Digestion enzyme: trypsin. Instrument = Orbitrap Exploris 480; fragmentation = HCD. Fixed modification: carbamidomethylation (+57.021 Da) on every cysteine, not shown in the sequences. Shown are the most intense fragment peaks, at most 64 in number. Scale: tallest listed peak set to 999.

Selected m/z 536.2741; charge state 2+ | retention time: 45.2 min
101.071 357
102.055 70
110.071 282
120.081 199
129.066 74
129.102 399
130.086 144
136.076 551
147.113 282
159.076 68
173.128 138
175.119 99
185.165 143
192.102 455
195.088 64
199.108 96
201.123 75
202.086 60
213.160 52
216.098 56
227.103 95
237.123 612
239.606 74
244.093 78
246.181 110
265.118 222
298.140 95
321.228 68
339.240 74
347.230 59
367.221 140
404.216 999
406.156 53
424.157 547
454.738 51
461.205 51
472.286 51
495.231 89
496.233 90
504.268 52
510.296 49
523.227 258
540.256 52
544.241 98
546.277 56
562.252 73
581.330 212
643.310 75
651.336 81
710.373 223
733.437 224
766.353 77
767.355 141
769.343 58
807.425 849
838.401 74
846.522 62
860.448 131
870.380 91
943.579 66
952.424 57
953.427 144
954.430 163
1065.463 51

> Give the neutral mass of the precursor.
Using (m/z − 1.00728) × 2, the mass is 1070.534 Da.

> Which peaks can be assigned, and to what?
147.113 (y1 +K), 246.181 (y2 +V), 347.230 (y3 +T), 510.296 (y4 +Y), 581.330 (y5 +A), 710.373 (y6 +E), 807.425 (y7 +P), 404.216 (y7(2+)), 454.738 (y8(2+) +T), 265.118 (b2 +YT), 562.252 (b5 +PEA), 129.102 (y1-H2O), 130.086 (y1-NH3), 544.241 (b5-H2O), 237.123 (a2), 173.128 (int TV-CO), 199.108 (int TP), 201.123 (int TV), 227.103 (int PE), 298.140 (int PEA), 461.205 (int PEAY), 102.055 (immonium E), 136.076 (immonium Y)

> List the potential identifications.
- YTPEAYTVK - confident
Probably mixed in: HGDNVQDADFEEVK (3+, m/z 534.90): 195.088 (b2), 424.157 (b4), 504.268 (y4), 523.227 (b5), 651.336 (y5), 952.424 (y8)